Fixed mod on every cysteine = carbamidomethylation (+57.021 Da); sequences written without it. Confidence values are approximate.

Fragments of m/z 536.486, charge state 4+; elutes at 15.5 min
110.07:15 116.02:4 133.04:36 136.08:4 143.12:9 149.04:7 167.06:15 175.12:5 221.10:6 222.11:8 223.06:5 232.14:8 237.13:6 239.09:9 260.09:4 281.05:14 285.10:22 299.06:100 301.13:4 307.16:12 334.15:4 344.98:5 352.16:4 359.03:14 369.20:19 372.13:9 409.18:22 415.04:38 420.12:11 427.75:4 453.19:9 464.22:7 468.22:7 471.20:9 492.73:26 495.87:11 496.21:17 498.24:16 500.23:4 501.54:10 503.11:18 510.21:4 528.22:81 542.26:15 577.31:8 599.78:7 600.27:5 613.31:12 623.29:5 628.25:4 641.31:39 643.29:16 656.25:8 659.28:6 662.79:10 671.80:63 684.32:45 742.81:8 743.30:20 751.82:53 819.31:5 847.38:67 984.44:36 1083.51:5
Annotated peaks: 175.12 -> y1; 232.14 -> y2; 369.20 -> y3; 498.24 -> y4; 684.32 -> y5; 847.38 -> y6; 984.44 -> y7; 492.73 -> y7 2+; 1083.51 -> y8; 542.26 -> y8 2+; 599.78 -> y9 2+; 643.29 -> y10 2+; 671.80 -> y11 2+; 751.82 -> y12 2+; 501.54 -> y12 3+; 285.10 -> b2; 372.13 -> b3; 471.20 -> b4; 528.22 -> b5; 641.31 -> b6; 334.15 -> y5-NH3 2+; 662.79 -> y11-H2O 2+; 742.81 -> y12-H2O 2+; 743.30 -> y12-NH3 2+; 221.10 -> b2-CH4SO; 453.19 -> b4-H2O; 464.22 -> b5-CH4SO; 510.21 -> b5-H2O; 577.31 -> b6-CH4SO; 623.29 -> b6-H2O; 500.23 -> a5; 613.31 -> a6; 237.13 -> internal VH; 260.09 -> internal GSD; 301.13 -> internal HY; 352.16 -> internal DVH; 420.12 -> internal CGSD; 110.07 -> imm. H; 133.04 -> imm. C(cam); 136.08 -> imm. Y
Peptide matches:
* M(ox)HSVGICGSDVHYWEHGR	0.99
Mods: oxidation on M1
Chemical formula: C91H131N29O28S2
Monoisotopic mass: 2141.9160 Da
Source protein: Sorbitol dehydrogenase (Sord, Q64442)
Protein positions: 39-56
Order not shown by the fragments: M1-H2

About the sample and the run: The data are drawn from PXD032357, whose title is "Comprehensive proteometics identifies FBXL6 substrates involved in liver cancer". organism=Mus musculus. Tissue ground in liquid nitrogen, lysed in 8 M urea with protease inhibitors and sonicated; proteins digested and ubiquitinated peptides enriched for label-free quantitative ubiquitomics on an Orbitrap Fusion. Conditions of this sample: material: liver tissue; health: tumour-adjacent tissue. Proteolysis: trypsin. Setup: Orbitrap Fusion, HCD.